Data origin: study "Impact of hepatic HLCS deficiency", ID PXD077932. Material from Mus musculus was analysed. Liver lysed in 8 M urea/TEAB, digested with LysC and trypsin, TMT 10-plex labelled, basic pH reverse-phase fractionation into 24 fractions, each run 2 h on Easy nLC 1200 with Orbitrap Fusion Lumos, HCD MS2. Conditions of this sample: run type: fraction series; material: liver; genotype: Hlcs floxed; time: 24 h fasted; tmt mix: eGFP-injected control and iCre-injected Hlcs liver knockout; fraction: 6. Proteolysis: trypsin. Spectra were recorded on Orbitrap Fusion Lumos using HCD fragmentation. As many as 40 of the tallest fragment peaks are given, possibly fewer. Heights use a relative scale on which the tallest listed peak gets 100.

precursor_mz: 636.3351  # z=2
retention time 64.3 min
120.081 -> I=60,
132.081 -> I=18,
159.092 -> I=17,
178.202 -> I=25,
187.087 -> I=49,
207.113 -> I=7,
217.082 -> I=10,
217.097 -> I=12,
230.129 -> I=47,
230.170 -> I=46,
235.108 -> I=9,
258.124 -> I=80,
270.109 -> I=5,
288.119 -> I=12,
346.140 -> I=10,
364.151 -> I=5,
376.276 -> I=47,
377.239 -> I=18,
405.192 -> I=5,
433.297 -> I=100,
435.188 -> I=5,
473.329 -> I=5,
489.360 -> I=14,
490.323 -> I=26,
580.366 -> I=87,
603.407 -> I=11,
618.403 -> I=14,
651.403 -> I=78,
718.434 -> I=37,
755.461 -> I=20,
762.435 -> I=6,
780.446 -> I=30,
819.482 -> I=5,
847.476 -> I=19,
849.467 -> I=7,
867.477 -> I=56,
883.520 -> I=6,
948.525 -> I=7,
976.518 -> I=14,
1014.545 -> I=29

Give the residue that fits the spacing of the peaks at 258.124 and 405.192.
Measured gap 147.068 versus residue mass 147.068: a match to phenylalanine (F).

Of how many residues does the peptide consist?
Its length is 9 residues.

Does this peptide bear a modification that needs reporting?
Yes, the peptide bears a TMT 6/10/11-plex tag on K9.

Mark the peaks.
y1 +K[TMT6plex] 376.276, y2 +G 433.297, y3 +F 580.366, y4 +A 651.403, y5 +E 780.446, y6 +S 867.477, y7 +F 1014.545, b2 +AW 258.124, b3 +F 405.192, y5-18 762.435, y6-18 849.467, a2 230.129, internal FS-28 207.113, internal SE 217.082, internal FS-18 217.097, internal FS 235.108, internal SEA-18 270.109, internal SEA 288.119, internal FSE-18 346.140, internal FSE 364.151, internal FSEA 435.188, F immonium 120.081, W immonium 159.092, intact tag 230.170

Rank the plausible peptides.
  AWFSEAFGK[TMT6plex] 99%

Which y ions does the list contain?
y1, y2, y3, y4, y5, y6 and y7.

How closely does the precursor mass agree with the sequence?
+0.6 ppm, based on a calculated m/z of 636.3347.

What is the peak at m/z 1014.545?
It is y7 at m/z 1014.545: the last 7 residues (FSEAFGK), charge 1+.